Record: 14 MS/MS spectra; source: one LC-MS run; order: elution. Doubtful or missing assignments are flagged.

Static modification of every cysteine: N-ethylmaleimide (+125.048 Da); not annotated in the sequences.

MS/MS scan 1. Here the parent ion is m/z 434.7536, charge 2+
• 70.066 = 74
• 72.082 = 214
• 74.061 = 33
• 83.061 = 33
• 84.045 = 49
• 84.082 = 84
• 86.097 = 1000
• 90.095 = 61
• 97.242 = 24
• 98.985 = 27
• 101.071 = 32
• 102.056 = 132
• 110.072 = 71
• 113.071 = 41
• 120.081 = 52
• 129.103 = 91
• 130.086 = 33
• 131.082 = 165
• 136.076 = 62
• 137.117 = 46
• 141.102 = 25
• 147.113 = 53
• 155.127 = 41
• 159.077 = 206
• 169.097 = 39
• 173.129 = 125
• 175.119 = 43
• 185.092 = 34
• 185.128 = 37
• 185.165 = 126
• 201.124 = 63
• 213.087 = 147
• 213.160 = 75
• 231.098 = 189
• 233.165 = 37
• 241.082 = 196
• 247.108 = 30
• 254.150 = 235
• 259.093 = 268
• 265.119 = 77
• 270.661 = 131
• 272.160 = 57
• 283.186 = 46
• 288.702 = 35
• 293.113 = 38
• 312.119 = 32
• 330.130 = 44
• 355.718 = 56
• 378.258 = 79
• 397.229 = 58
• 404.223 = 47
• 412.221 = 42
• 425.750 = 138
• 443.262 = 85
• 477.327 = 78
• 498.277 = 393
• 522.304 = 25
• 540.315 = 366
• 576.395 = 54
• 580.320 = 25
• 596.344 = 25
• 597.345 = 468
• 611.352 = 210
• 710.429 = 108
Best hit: ASIVTNQK[+8.0142]
Estimated probability: 0.99
Mods: a heavy SILAC label on K8
Molecular formula: C30[13C]6H65N9[15N]2O13
Monoisotopic mass: 867.4905 Da
Explained intensity: 54%
Bond coverage: 6 of 7
Organism: Drosophila melanogaster
Observed mass: 867.493 Da
Fragment assignments:
72.082 → V immonium
74.061 → T immonium
84.045 → Q-NH3 immonium
86.097 → L/I immonium
101.071 → Q immonium
131.082 → a2
137.117 → y1-H2O
155.127 → y1
159.077 → b2
173.129 → internal SI-CO
185.165 → internal IV-CO
201.124 → internal SI
213.160 → internal IV
254.150 → b3-H2O
272.160 → b3
283.186 → y2
355.718 → y6++
397.229 → y3
425.750 → precursor-H2O++
498.277 → y4
580.320 → y5-NH3
597.345 → y5
710.429 → y6

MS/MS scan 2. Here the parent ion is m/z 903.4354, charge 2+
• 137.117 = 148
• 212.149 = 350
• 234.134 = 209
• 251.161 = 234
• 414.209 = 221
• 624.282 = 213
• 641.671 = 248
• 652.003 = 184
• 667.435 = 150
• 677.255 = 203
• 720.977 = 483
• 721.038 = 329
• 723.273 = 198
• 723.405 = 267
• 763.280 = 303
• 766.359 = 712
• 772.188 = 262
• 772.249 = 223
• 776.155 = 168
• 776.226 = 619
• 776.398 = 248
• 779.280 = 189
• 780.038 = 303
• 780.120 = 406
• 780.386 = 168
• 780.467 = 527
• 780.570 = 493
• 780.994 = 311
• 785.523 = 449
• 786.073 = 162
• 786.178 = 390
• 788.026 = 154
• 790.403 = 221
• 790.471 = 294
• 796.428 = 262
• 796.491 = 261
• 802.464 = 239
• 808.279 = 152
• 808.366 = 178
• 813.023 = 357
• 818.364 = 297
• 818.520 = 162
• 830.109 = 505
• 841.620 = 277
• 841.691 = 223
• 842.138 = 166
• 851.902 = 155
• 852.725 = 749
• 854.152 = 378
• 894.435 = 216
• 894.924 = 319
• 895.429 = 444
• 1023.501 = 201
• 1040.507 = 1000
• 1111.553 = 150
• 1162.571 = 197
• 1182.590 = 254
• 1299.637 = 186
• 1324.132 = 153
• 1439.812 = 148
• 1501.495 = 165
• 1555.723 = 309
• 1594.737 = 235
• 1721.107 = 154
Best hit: NK[+8.0142]NGSDAAPASAGAATSDGK[+8.0142]
Estimated probability: 0.90
Mods: a heavy SILAC label on K2 and a heavy SILAC label on K20
Molecular formula: C58[13C]12H116N20[15N]4O31
Monoisotopic mass: 1804.8522 Da
Explained intensity: 28%
Bond coverage: 6 of 19
Organism: Drosophila melanogaster
Observed mass: 1804.856 Da
Fragment assignments:
137.117 → y1-H2O
212.149 → y2
234.134 → b2-NH3
251.161 → b2
414.209 → y4
624.282 → b6
766.359 → b8
894.435 → precursor-H2O++
894.924 → precursor-NH3++
895.429 → precursor-NH3++ M+1
1023.501 → y12-NH3
1040.507 → y12
1111.553 → y13
1182.590 → y14
1555.723 → y18
1594.737 → b18

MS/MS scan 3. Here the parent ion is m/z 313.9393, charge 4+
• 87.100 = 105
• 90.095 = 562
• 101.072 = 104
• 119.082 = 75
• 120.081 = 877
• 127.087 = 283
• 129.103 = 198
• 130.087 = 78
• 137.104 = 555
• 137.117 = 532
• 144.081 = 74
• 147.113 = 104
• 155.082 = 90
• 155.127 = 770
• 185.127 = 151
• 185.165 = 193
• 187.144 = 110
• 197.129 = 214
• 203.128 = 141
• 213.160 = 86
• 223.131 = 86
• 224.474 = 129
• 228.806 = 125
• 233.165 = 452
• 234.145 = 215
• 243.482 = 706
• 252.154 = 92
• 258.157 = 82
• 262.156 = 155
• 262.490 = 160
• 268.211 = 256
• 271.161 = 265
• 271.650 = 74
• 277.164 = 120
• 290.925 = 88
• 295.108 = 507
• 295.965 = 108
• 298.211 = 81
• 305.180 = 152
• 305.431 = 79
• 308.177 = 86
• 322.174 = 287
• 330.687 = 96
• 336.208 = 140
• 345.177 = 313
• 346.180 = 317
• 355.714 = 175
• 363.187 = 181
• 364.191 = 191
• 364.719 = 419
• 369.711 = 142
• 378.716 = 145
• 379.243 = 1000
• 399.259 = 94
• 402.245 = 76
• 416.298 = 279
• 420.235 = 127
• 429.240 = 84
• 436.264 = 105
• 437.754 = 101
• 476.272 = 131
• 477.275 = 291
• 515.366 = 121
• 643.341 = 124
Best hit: GPNK[+8.0142]HTITQIK[+8.0142]
Estimated probability: 0.99
Mods: a heavy SILAC label on K4 and a heavy SILAC label on K11
Molecular formula: C42[13C]12H93N13[15N]4O16
Monoisotopic mass: 1251.7270 Da
Explained intensity: 28%
Bond coverage: 7 of 10
Organism: Drosophila melanogaster
Observed mass: 1251.728 Da
Fragment assignments:
101.072 → Q immonium
127.087 → a2
137.117 → y1-H2O
155.082 → b2
155.127 → y1
268.211 → y2
271.650 → b5++
322.174 → b6++
369.711 → b7-H2O++
378.716 → b7++
379.243 → y3-NH3
420.235 → b8-H2O++
429.240 → b8++
643.341 → b6

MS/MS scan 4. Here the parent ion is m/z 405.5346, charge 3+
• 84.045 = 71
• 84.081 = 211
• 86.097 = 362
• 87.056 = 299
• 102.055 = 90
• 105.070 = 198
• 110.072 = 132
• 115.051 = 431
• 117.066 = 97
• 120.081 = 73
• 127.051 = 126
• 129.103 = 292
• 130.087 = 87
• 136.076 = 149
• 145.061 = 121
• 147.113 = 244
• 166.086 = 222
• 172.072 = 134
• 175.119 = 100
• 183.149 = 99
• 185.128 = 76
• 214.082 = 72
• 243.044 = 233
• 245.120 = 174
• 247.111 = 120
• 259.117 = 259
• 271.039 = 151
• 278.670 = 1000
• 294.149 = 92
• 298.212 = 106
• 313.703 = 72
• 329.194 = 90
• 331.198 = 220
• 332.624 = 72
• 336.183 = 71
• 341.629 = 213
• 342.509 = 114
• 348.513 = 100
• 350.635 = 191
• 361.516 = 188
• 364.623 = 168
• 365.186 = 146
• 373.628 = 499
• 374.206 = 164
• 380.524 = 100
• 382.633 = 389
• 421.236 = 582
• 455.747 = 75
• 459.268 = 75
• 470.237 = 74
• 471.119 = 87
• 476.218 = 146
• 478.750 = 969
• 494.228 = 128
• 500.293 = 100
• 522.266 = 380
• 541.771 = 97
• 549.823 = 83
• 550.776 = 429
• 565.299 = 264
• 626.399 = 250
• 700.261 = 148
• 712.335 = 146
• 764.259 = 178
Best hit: GGGSN[+0.9840]GLDARPGR
Estimated probability: 0.99
Mods: deamidation on N5
Molecular formula: C47H79N19O19
Monoisotopic mass: 1213.5800 Da
Explained intensity: 40%
Bond coverage: 8 of 12
Organism: Drosophila melanogaster
Observed mass: 1213.582 Da
Fragment assignments:
86.097 → L/I immonium
87.056 → a2
115.051 → b2
172.072 → b3
175.119 → y1
278.670 → y5++
329.194 → y3
336.183 → y6++
348.513 → y10+++
421.236 → y8++
470.237 → y9-NH3++
478.750 → y9++
522.266 → y10++
541.771 → y11-H2O++
550.776 → y11++

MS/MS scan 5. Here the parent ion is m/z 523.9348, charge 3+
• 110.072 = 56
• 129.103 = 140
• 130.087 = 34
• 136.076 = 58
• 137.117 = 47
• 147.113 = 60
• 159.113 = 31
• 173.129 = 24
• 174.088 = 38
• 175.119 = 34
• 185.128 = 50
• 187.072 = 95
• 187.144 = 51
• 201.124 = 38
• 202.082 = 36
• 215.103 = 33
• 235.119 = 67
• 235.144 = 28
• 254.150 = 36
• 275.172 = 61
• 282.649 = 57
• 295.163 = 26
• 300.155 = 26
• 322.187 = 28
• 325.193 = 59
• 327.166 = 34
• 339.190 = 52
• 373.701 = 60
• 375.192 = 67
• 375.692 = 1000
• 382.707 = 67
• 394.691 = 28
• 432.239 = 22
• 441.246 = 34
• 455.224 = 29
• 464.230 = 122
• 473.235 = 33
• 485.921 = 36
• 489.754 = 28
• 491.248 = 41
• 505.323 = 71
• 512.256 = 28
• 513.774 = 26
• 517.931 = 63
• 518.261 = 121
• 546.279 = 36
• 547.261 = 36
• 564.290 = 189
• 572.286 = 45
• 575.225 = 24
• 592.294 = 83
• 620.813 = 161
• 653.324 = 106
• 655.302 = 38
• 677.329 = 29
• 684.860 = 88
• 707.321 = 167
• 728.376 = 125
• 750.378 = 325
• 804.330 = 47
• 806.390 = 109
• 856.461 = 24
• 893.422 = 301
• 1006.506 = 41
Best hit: NSKPHISVDTSQ[+0.9840]GAK
Estimated probability: 0.98
Mods: deamidation on Q12
Molecular formula: C65H108N20O25
Monoisotopic mass: 1568.7794 Da
Explained intensity: 51%
Bond coverage: 12 of 14
Organism: Drosophila melanogaster
Observed mass: 1568.783 Da
Fragment assignments:
110.072 → H immonium
129.103 → y1-H2O
130.087 → y1-NH3
147.113 → y1
174.088 → a2
187.072 → internal Q[+0.9840]G
201.124 → y2-NH3
202.082 → b2
215.103 → internal VD
235.119 → internal PH
275.172 → y3
282.649 → b5++
339.190 → b6++
373.701 → b7-H2O++
382.707 → b7++
394.691 → y8-H2O++
432.239 → b8++
473.235 → y5-H2O
485.921 → y14+++
489.754 → b9++
491.248 → y5
517.931 → precursor-H2O+++
518.261 → precursor-NH3+++
546.279 → b5-H2O
547.261 → b5-NH3
564.290 → b5
572.286 → y11++
592.294 → y6
620.813 → y12++
684.860 → y13++
707.321 → y7
728.376 → y14++
806.390 → y8
893.422 → y9
1006.506 → y10

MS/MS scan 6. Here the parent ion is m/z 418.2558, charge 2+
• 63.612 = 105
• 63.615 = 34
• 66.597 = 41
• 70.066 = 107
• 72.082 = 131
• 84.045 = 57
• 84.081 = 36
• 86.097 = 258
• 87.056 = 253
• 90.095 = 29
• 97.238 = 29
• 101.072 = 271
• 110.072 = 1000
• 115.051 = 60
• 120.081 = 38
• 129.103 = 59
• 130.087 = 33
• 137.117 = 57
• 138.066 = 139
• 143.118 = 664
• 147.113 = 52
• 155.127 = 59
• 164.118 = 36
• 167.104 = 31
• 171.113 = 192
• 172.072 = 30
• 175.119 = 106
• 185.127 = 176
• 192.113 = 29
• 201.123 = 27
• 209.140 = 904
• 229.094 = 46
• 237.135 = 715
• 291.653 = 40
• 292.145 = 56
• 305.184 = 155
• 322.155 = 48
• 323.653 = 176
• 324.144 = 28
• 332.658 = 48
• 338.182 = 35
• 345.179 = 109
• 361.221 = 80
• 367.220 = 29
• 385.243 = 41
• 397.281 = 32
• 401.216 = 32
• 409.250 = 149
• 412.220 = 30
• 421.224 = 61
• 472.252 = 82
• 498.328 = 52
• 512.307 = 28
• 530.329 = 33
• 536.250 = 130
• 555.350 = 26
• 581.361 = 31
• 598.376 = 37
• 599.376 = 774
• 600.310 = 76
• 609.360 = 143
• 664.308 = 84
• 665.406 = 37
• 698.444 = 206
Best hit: HVTITVR[+10.0083]
Estimated probability: 0.98
Mods: a heavy SILAC label on R7
Molecular formula: C30[13C]6H64N8[15N]4O10
Monoisotopic mass: 834.4951 Da
Explained intensity: 52%
Bond coverage: 5 of 6
Observed mass: 834.497 Da
Fragment assignments:
72.082 → V immonium
86.097 → L/I immonium
110.072 → H immonium
185.127 → y1
201.123 → internal VT
209.140 → a2
237.135 → b2
338.182 → b3
385.243 → y3
409.250 → precursor-H2O++
498.328 → y4
581.361 → y5-H2O
599.376 → y5
698.444 → y6

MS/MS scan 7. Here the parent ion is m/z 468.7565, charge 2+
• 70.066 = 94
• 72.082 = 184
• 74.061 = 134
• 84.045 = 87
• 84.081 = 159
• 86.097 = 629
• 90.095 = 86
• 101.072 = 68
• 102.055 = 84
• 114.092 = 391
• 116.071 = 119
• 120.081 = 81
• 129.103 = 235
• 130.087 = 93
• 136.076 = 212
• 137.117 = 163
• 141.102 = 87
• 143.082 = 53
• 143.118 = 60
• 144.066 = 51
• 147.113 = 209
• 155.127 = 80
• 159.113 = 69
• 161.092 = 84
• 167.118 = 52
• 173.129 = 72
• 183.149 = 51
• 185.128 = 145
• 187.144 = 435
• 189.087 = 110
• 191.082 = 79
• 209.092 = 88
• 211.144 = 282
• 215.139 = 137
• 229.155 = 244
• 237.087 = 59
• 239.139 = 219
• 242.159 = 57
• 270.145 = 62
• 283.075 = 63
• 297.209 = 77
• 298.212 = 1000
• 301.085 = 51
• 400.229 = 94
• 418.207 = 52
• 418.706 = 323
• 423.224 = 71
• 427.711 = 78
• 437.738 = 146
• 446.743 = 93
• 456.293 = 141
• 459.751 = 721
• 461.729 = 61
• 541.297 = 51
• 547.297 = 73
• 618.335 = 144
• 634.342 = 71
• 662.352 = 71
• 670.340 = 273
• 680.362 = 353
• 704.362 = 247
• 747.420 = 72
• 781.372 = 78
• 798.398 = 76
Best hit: [+42.0106]-TIEKFEK
Estimated probability: 0.45
Runners-up: other, probability 0.55
Observed mass: 935.498 Da
Fragment assignments:
74.061 → T immonium
84.045 → E-H2O immonium
84.081 → K-NH3 immonium
86.097 → L/I immonium
102.055 → E immonium
116.071 → a1
120.081 → F immonium
129.103 → y1-H2O
130.087 → y1-NH3
144.066 → b1
147.113 → y1
229.155 → a2
239.139 → b2-H2O
423.224 → y3
459.751 → precursor-H2O++
662.352 → y5-H2O
680.362 → y5

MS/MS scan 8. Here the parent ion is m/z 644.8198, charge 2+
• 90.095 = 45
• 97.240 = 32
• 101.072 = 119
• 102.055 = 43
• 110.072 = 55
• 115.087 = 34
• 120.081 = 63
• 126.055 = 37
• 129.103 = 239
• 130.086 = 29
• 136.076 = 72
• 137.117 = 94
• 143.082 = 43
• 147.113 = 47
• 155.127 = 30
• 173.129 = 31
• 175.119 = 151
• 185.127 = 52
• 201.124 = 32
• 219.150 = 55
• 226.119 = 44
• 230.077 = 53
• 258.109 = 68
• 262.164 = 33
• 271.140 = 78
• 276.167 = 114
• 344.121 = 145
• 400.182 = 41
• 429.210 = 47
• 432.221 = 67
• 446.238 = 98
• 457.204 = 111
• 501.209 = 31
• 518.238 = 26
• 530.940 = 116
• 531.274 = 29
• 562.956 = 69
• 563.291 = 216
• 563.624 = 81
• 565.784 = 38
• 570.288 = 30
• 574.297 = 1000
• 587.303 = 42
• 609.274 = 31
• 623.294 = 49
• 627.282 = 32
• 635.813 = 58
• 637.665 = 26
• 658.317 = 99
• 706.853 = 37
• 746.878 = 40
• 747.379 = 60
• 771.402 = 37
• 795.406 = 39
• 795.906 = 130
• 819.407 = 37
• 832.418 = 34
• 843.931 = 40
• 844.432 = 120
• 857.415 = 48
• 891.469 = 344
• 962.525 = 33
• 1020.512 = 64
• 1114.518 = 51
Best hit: [+26.0157]-DGYRLPEGAER
Estimated probability: 0.80
Runners-up: other, probability 0.20
Observed mass: 1287.625 Da
Fragment assignments:
102.055 → E immonium
136.076 → Y immonium
175.119 → y1
258.109 → internal EGA
344.121 → b3-H2O
429.210 → b7++
432.221 → y4
501.209 → b4-NH3
518.238 → b4
565.784 → y10-NH3++
574.297 → y10++
635.813 → precursor-H2O++
658.317 → y6
771.402 → y7
857.415 → b7
1114.518 → b10

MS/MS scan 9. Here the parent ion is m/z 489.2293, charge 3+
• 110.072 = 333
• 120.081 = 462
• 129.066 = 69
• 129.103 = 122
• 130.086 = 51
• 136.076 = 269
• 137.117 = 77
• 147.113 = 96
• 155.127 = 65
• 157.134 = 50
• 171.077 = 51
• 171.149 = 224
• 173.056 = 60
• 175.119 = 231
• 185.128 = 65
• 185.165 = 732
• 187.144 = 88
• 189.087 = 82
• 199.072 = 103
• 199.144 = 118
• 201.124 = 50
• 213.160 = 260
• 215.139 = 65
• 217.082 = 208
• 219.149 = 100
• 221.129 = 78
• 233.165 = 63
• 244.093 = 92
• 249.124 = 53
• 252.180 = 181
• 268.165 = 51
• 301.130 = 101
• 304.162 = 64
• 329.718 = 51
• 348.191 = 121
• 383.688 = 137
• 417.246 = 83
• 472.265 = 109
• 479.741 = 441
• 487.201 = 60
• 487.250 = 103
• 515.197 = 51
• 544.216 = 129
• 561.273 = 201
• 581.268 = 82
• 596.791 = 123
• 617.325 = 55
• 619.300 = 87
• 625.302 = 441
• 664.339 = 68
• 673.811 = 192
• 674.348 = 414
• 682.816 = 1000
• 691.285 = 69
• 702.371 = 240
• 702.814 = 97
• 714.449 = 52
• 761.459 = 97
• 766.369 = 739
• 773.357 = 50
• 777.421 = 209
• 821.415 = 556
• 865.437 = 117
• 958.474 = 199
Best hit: TN[+0.9840]GAYHFGEALER
Estimated probability: 0.99
Mods: deamidation on N2
Molecular formula: C64H92N18O22
Monoisotopic mass: 1464.6634 Da
Explained intensity: 53%
Bond coverage: 11 of 12
Observed mass: 1464.666 Da
Fragment assignments:
110.072 → H immonium
120.081 → F immonium
129.066 → internal GA
136.076 → Y immonium
157.134 → internal AL-CO
173.056 → internal N[+0.9840]G
175.119 → y1
185.128 → internal AL
189.087 → a2
199.072 → b2-H2O
217.082 → b2
244.093 → internal N[+0.9840]GA
301.130 → internal YH
304.162 → y2
417.246 → y3
479.741 → y8++
561.273 → y9++
596.791 → y10++
617.325 → y5
625.302 → y11++
673.811 → y12-H2O++
674.348 → y6
682.816 → y12++
821.415 → y7
958.474 → y8

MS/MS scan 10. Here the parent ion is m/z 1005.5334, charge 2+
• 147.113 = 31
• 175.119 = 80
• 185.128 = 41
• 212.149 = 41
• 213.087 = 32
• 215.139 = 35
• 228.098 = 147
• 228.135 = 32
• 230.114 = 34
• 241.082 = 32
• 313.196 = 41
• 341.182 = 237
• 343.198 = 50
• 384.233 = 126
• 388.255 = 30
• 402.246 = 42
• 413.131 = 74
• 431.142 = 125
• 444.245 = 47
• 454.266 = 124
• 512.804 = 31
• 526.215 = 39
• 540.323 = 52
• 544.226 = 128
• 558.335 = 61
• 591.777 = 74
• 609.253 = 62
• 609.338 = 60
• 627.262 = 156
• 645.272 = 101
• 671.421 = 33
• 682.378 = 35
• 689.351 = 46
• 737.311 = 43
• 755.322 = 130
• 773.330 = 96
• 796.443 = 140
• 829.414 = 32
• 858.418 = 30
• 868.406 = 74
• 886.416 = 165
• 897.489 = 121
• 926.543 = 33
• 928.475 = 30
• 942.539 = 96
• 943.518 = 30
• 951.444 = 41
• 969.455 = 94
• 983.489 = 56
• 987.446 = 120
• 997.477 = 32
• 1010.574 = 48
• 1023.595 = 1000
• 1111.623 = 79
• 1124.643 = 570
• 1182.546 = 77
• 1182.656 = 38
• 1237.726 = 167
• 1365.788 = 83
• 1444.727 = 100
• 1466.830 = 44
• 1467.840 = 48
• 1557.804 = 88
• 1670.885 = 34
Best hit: [+42.0106]-SEGDLTQITPPSALGVQVR
Estimated probability: 0.85
Runners-up: other, probability 0.15
Mods: acetylation on the N-terminus
Molecular formula: C86H144N24O31
Monoisotopic mass: 2009.0429 Da
Explained intensity: 63%
Bond coverage: 11 of 18
Organism: Drosophila melanogaster
Observed mass: 2009.052 Da
Fragment assignments:
175.119 → y1
185.128 → internal AL
215.139 → internal LT
228.135 → internal VQ
230.114 → internal TQ
241.082 → b2-H2O
343.198 → internal LTQ
384.233 → y3-H2O
402.246 → y3
413.131 → b4-H2O
431.142 → b4
444.245 → internal TQIT
526.215 → b5-H2O
544.226 → b5
558.335 → y5
627.262 → b6-H2O
645.272 → b6
671.421 → y6
755.322 → b7-H2O
773.330 → b7
858.418 → a8
868.406 → b8-H2O
886.416 → b8
926.543 → y9
969.455 → b9-H2O
1023.595 → y10
1124.643 → y11
1237.726 → y12
1365.788 → y13
1466.830 → y14
1467.840 → y14 M+1

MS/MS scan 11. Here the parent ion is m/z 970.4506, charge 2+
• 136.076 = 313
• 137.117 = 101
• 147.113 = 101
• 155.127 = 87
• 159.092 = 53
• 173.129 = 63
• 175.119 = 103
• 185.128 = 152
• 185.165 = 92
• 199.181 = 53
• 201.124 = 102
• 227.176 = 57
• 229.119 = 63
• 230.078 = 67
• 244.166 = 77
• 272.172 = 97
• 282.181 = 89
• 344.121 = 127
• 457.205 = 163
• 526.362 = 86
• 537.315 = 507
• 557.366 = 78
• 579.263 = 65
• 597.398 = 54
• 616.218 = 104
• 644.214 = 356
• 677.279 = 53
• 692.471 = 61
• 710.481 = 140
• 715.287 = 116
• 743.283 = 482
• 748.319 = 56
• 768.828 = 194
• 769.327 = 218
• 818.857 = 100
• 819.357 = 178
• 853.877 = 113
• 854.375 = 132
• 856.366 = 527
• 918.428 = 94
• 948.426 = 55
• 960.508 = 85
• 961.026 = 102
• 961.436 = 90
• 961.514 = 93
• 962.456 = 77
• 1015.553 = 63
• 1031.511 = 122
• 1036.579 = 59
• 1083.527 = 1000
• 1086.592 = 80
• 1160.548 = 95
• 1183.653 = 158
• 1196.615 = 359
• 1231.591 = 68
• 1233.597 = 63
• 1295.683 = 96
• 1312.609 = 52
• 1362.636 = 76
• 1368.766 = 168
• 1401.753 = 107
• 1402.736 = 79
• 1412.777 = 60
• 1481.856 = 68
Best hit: CYDHVIPENAVLCGR via the M+1 peak
Estimated probability: 0.85
Runners-up: other, probability 0.15
Mods: only the fixed ones
Molecular formula: C84H127N23O26S2
Monoisotopic mass: 1937.8764 Da
Explained intensity: 41%
Bond coverage: 5 of 14
Organism: Drosophila melanogaster
Observed mass: 1938.887 Da (M+1 peak)
Fragment assignments:
136.076 → Y immonium
175.119 → y1
616.218 → a4
644.214 → b4
715.287 → a5
743.283 → b5
854.375 → b13++
856.366 → b6
961.436 → precursor-NH3++
1083.527 → y9
1196.615 → y10
1295.683 → y11

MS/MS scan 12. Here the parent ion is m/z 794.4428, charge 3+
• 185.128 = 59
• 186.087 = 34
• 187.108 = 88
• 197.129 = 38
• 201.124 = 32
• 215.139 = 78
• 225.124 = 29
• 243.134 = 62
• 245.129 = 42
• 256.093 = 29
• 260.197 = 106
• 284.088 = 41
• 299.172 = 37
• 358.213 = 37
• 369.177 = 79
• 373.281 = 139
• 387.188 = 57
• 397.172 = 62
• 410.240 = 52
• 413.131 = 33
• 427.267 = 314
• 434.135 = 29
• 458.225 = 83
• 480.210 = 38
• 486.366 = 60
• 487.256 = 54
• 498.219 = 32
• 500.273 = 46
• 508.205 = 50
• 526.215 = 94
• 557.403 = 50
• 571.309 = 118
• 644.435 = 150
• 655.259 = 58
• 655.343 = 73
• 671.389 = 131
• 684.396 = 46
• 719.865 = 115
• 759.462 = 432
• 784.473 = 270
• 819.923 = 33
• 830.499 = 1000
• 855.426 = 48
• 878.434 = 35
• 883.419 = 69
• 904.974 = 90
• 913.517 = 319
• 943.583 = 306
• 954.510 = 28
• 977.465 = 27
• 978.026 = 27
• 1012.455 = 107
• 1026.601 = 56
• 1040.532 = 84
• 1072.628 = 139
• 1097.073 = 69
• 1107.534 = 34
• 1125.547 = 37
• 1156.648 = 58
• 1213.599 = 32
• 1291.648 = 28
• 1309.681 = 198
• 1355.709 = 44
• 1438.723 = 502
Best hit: KGQLPFIELN[-17.0265]GEEIADSAIIIK
Estimated probability: 0.70
Runners-up: other, probability 0.30
Observed mass: 2380.307 Da
Fragment assignments:
185.128 → internal IA
186.087 → internal GQ
215.139 → internal IE-CO
225.124 → internal IE-H2O
243.134 → internal IE
245.129 → internal PF
260.197 → y2
284.088 → internal N[-17.0265]GE
299.172 → internal GQL
358.213 → internal LPF
373.281 → y3
387.188 → internal IADS
397.172 → internal ELN[-17.0265]G
410.240 → b4-NH3
413.131 → internal N[-17.0265]GEE
427.267 → b4
486.366 → y4
487.256 → internal PFIE
557.403 → y5
644.435 → y6
655.343 → b12++
671.389 → b6
719.865 → b13++
759.462 → y7
784.473 → b7
830.499 → y8
913.517 → b8
943.583 → y9
978.026 → y18++
1026.601 → b9
1072.628 → y10
1309.681 → b12
1355.709 → y13
1438.723 → b13

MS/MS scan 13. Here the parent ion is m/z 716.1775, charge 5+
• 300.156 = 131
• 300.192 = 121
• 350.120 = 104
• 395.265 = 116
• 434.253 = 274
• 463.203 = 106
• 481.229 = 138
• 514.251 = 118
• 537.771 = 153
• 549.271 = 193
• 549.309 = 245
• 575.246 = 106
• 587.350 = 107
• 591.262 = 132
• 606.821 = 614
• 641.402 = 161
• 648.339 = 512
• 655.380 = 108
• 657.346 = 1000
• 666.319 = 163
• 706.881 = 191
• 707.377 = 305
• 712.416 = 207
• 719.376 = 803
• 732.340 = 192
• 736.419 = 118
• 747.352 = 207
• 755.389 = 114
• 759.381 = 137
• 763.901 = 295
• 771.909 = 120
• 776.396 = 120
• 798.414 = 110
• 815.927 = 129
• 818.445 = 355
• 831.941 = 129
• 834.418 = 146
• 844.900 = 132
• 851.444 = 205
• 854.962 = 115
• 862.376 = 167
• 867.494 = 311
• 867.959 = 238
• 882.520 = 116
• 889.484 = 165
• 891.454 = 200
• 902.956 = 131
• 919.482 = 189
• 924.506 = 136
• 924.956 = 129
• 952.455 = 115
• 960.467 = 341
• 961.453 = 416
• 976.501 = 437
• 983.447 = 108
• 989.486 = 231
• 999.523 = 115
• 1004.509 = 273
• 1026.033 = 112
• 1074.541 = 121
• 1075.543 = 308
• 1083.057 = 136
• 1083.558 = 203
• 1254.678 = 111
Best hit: GLPWSATHKEILDFLENVNVTN[+0.9840]GSAGIHLVTSR
Estimated probability: 0.90
Mods: deamidation on N22
Molecular formula: C159H250N44O50
Monoisotopic mass: 3575.8372 Da
Explained intensity: 37%
Bond coverage: 11 of 32
Organism: Drosophila melanogaster
Observed mass: 3575.851 Da
Fragment assignments:
549.309 → y11++
606.821 → y12++
648.339 → y13-H2O++
657.346 → y13++
706.881 → y14++
707.377 → y14++ M+1
712.416 → y6
755.389 → b20+++
763.901 → y15++
798.414 → b14++
854.962 → b15++
882.520 → y8
919.482 → b16++
976.501 → b17++
1026.033 → b18++
1074.541 → b19-NH3++
1083.057 → b19++
1083.558 → b19++ M+1

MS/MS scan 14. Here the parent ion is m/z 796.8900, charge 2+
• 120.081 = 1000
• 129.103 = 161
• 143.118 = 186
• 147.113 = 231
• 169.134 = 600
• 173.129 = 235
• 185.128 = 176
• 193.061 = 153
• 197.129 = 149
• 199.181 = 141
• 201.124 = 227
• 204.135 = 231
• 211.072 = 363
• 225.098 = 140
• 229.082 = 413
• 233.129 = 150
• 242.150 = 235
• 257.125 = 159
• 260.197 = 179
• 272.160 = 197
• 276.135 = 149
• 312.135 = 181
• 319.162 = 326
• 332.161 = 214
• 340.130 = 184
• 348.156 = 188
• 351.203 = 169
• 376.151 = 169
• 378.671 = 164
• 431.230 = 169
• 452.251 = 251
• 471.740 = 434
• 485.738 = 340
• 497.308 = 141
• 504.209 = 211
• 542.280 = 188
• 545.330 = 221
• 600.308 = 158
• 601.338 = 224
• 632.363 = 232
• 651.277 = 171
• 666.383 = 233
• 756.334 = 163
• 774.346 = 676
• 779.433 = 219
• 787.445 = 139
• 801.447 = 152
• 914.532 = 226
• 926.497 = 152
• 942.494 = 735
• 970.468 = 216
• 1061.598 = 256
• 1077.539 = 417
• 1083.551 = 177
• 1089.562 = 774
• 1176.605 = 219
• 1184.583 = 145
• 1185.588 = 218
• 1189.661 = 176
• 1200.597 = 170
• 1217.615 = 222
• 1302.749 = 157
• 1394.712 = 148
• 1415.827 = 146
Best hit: [+42.0106]-EGFQFFETLTGFK
Estimated probability: 0.90
Mods: acetylation on the N-terminus
Molecular formula: C77H105N15O22
Monoisotopic mass: 1591.7559 Da
Explained intensity: 36%
Bond coverage: 8 of 12
Organism: Drosophila melanogaster
Observed mass: 1591.765 Da
Fragment assignments:
120.081 → F immonium
129.103 → y1-H2O
147.113 → y1
211.072 → b2-H2O
229.082 → b2
272.160 → internal LTG
348.156 → a3
351.203 → y3
376.151 → b3
452.251 → y4
504.209 → b4
600.308 → y10-H2O++
651.277 → b5
666.383 → y6
942.494 → y8
1089.562 → y9
1200.597 → y10-NH3
1217.615 → y10

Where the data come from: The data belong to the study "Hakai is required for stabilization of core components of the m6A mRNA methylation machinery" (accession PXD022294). Sampled organism(s): Drosophila melanogaster. The digest was prepared with trypsin. The fragmentation method was HCD, and the measurements were made on Q Exactive Plus.